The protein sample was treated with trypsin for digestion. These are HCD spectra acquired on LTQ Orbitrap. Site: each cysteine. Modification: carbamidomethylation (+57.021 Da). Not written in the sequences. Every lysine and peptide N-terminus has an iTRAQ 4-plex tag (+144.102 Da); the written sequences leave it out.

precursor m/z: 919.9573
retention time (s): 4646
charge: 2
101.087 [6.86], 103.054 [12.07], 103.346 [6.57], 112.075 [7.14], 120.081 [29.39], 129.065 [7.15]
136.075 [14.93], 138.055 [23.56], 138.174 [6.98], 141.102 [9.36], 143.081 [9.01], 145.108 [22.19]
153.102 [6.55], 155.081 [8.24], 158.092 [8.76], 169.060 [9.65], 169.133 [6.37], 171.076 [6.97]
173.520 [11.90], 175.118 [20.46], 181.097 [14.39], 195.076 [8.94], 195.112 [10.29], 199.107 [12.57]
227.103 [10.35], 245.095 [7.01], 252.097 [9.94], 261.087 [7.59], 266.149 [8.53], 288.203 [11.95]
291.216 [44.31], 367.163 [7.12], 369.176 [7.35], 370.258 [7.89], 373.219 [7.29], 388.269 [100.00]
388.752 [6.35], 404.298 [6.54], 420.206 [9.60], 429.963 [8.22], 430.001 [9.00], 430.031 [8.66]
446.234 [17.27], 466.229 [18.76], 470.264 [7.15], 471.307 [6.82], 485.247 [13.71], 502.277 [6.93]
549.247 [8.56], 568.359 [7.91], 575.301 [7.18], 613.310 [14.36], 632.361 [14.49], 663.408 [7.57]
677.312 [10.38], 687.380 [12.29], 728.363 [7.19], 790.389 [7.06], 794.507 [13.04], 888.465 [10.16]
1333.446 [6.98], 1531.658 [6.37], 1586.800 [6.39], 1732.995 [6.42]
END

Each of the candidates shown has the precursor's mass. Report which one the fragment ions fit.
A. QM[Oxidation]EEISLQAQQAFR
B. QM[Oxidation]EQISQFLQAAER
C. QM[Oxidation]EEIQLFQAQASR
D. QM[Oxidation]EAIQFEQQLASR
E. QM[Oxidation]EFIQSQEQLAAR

Choice B, QM[Oxidation]EQISQFLQAAER. Matching the b and y ions to the spectrum gives 3 for A, 7 for B, 3 for C, 3 for D and 4 for E.

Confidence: 99%
Annotated peaks: 120.081: imm F, 145.108: tag ion, 158.092: y1-NH3, 175.118: y1, 420.206: b2, 446.234: y4, 485.247: b3-CH4SO, 549.247: b3, 613.310: b4-CH4SO, 677.312: b4, 687.380: y6, 790.389: b5